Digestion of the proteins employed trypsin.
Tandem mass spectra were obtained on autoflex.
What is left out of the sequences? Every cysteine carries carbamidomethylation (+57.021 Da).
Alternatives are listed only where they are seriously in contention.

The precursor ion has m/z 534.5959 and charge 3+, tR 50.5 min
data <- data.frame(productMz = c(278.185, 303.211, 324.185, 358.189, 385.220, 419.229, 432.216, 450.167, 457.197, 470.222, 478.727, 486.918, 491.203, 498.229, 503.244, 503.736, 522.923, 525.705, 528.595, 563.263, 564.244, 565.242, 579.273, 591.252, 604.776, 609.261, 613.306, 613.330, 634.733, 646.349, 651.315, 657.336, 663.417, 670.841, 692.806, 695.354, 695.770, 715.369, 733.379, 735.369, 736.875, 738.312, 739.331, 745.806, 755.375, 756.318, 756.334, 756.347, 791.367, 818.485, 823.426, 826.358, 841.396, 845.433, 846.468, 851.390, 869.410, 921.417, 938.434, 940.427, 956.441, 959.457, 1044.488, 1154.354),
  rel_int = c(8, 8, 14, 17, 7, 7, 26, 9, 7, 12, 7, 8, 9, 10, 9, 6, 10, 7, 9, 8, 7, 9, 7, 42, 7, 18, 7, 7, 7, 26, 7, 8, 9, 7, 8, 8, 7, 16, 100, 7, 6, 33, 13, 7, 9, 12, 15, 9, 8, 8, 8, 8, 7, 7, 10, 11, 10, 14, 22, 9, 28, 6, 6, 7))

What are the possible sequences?
ENDHLFLSLTEQR - almost certain, 99%

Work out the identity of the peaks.
y6-H2O²⁺	358.189
y3	432.216
b8²⁺	478.727
p-H2O³⁺	528.595
b5-H2O	591.252
b5	609.261
y10-H2O²⁺	613.330
y5	646.349
y11-H2O²⁺	670.841
y6-H2O	715.369
y6	733.379
y12²⁺	736.875
b6-H2O	738.312
b6	756.334
y7	846.468
b7-H2O	851.390
b7	869.410
b8-H2O	938.434
b8	956.441

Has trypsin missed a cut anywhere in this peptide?
None.

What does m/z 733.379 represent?
It is y6 at m/z 733.379: the last 6 residues (SLTEQR), charge 1+.